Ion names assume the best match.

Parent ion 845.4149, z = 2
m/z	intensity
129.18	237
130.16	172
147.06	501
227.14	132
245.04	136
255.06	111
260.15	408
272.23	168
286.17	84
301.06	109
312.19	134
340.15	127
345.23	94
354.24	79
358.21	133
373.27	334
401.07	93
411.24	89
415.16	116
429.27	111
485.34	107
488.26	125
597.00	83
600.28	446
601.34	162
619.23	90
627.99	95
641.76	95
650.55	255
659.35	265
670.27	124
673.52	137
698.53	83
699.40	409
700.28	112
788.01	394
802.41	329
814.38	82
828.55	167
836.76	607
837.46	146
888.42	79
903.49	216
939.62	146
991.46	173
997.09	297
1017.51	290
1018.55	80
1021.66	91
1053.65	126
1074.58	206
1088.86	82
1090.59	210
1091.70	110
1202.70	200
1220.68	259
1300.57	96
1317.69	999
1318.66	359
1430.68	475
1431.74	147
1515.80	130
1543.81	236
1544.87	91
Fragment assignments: 129.18: y1-H2O, 147.06: y1, 260.15: y2, 272.23: b2, 354.24: b3-NH3, 373.27: y3, 485.34: b4, 488.26: y4, 600.28: b5, 601.34: b5 13C, 659.35: b12++, 673.52: y6, 699.40: b6, 700.28: b6 13C, 788.01: y14++, 802.41: b7, 836.76: precursor-H2O++, 888.42: y8, 903.49: b8, 991.46: y9, 1017.51: b9, 1018.55: b9 13C, 1074.58: b10, 1090.59: y10, 1091.70: y10 13C, 1202.70: b11, 1300.57: b12-NH3, 1317.69: b12, 1318.66: b12 13C, 1430.68: b13, 1431.74: b13 13C, 1515.80: a14, 1543.81: b14, 1544.87: b14 13C
Shortlist:
* DRVNDVCTNGQDLIK	99%
Mods: none
Monoisotopic mass: 1688.8152 Da
Cleavages seen: 13 of 14
Protein: Spectrin alpha chain, non-erythrocytic 1 (Sptan1, P16546)
Location: 1924-1938
Species: Mus musculus
Order taken from the database: V3-N4

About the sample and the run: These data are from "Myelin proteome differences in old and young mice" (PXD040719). The biological source of the sample is Mus musculus. The sample: strain: C57BL/6J; material: sciatic nerve myelin fraction (pooled nerves); extract: myelin isolated by sucrose gradient ultracentrifugation. The peptides result from digestion with trypsin. The spectra come from Orbitrap Fusion Lumos, and fragmentation was by HCD. The fragment scans are low resolution (about ±0.5 m/z).